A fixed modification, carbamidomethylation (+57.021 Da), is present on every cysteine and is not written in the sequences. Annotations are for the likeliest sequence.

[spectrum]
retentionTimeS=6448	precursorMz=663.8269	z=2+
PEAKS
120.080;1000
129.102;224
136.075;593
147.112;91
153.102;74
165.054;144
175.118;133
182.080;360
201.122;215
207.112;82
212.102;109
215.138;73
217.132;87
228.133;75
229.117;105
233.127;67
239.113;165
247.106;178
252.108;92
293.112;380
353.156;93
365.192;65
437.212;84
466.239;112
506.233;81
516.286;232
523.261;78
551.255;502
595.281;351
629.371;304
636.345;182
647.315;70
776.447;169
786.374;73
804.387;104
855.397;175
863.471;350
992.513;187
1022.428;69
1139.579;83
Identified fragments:
182.080  y1
804.387  b9
293.112  y2-H2O
153.102  b2-H2O
786.374  b9-H2O
228.133  int. GGI
136.075  immonium Y
Plausible peptides:
* IGAGGIDGYLVEY (60%)
Observed mass: 1325.639 Da

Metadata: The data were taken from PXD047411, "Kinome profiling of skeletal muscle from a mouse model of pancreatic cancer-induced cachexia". The origin of the sample is Mus musculus. Sample conditions: strain: C57BL/6J; material: quadriceps muscle; extract: multiplexed kinase inhibitor bead enrichment. Proteins were cut into peptides with trypsin. Instrument used: Q Exactive HF. Fragmentation used: HCD.